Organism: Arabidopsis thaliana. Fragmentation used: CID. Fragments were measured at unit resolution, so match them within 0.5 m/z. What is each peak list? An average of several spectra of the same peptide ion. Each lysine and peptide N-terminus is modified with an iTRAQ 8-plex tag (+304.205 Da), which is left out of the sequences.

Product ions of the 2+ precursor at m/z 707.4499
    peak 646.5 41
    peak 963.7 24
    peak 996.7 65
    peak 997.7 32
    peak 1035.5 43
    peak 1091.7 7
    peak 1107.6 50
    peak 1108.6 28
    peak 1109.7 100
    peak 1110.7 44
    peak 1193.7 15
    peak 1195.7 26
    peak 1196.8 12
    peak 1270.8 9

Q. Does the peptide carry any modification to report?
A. No, there is none to report.

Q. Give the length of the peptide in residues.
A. The peptide is 7 residues long.

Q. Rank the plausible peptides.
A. LVELGFK (very likely)

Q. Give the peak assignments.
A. 646.5 b3+; 963.7 b6+; 996.7 y6+; 997.7 y6+ isotope